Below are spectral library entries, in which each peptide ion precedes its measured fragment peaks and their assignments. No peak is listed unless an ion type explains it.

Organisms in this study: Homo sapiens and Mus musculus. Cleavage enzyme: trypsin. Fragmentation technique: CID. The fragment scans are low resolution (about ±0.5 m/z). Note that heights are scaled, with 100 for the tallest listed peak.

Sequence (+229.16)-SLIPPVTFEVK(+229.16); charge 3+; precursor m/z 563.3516
376.24:91 y1|377.06:13 y1 isotope|426.83:11 y5 2+|460.39:4 b7-H2O 2+
469.27:10 b7 2+|475.32:56 y2|534.01:32 b8-H2O 2+|573.36:7 y8 2+
604.34:29 y3|605.37:6 y3 isotope|607.34:35 b9 2+|656.91:100 b10 2+
836.56:11 b6|837.52:5 b6 isotope|852.51:2 y5|919.64:3 b7-H2O
937.61:7 b7|1084.70:2 b8
Probability: 0.99

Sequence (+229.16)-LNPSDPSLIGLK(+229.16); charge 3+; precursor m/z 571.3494
330.24:5 y4 2+|376.25:71 y1|427.23:3 b6 2+|457.32:5 b2
461.83:10 b7-H2O 2+|478.89:8 y7 2+|489.33:31 y2|490.35:4 y2 isotope
518.22:65 b8-H2O 2+|527.38:31 b8 2+|546.33:95 y3|547.39:12 y3 isotope
583.94:47 b9 2+|612.41:81 b10 2+|659.57:19 y4|660.53:4 y4 isotope
669.02:100 b11 2+|756.32:23 b5|940.53:3 b7|1053.63:11 b8 or y8-H2O
Probability: 0.99